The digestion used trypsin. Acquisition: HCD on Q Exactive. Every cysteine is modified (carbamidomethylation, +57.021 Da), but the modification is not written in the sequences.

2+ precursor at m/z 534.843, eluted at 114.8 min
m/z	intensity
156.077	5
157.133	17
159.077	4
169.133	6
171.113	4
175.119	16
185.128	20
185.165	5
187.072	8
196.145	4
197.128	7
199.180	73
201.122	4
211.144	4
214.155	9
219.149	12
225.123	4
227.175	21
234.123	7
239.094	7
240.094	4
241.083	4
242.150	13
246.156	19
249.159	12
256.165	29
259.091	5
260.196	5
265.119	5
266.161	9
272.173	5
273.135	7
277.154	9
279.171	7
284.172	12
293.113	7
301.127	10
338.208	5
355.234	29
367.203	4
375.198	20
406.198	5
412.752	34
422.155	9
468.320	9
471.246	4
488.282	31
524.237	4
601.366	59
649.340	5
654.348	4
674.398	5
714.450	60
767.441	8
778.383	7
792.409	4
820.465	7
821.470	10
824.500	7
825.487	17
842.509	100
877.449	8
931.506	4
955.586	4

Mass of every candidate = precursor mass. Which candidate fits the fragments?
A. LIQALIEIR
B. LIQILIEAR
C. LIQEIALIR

LIQILIEAR, choice B. Matching b and y ions: 6 for A, 11 for B and 6 for C.

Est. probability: 0.99
Labelled peaks:
m/z 175.119: y1
m/z 199.180: a2
m/z 214.155: internal-IQ-CO
m/z 227.175: b2
m/z 242.150: internal-IQ
m/z 246.156: y2
m/z 338.208: b3-NH3
m/z 355.234: b3
m/z 375.198: y3
m/z 412.752: y7-H2O^2+
m/z 468.320: b4
m/z 488.282: y4
m/z 601.366: y5
m/z 714.450: y6
m/z 824.500: y7-H2O
m/z 825.487: y7-NH3
m/z 842.509: y7
m/z 955.586: y8